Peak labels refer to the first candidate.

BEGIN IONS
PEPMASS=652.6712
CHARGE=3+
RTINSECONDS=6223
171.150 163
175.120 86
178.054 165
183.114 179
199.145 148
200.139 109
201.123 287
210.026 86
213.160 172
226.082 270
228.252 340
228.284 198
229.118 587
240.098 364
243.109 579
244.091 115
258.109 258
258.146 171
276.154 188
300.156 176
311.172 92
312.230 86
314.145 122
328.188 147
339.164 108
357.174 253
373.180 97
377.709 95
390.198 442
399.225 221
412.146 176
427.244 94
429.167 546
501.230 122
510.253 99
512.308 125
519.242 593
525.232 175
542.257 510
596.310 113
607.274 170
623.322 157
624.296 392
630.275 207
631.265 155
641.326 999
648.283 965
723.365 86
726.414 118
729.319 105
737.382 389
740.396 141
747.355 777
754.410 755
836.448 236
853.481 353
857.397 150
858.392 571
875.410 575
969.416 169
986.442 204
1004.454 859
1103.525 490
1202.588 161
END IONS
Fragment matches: 276.154 (y_2 +EK) | 390.198 (y_3 +N) | 519.242 (y_4 +E) | 648.283 (y_5 +Q[+0.9840]) | 747.355 (y_6 +V) | 875.410 (y_7 +Q) | 1004.454 (y_8 +E) | 1103.525 (y_9 +V) | 1202.588 (y_10 +V) | 243.109 (b_2 +NQ) | 314.145 (b_3 +A) | 542.257 (b_5 +DI) | 641.326 (b_6 +V) | 754.410 (b_7 +L) | 853.481 (b_8 +V) | 258.146 (y_2-H2O) | 501.230 (y_4-H2O) | 630.275 (y_5-H2O) | 857.397 (y_7-H2O) | 858.392 (y_7-NH3) | 986.442 (y_8-H2O) | 226.082 (b_2-NH3) | 412.146 (b_4-NH3) | 525.232 (b_5-NH3) | 624.296 (b_6-NH3) | 737.382 (b_7-NH3) | 836.448 (b_8-NH3) | 726.414 (a_7) | 171.150 (int VV-CO) | 199.145 (int VV) | 201.123 (int DI-CO) | 213.160 (int IV) | 229.118 (int DI) | 240.098 (int EQ-H2O) | 244.091 (int EN) | 258.109 (int EQ) | 300.156 (int ADI) | 312.230 (int VLV) | 328.188 (int DIV) | 339.164 (int VEQ-H2O) | 357.174 (int VEQ) | 399.225 (int ADIV)
Peptide: NQADIVLVVEQVQ[+0.9840]ENEK (prob. 0.99)
Mods: deamidation on Q13 | Molecular formula: C83H138N22O32 | Calculated monoisotopic mass: 1954.9848 Da | Backbone bonds with an ion: 13 of 16 | Protein: Apolipophorins (DBV15_00558, A0A4S2KSG0) | Order taken from the database: N1-Q2, D4-I5, E16-K17

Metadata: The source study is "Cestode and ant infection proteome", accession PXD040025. Species sampled: Temnothorax nylanderi. Proteins were cut into peptides with trypsin. Recorded with HCD fragmentation (instrument: Q Exactive HF).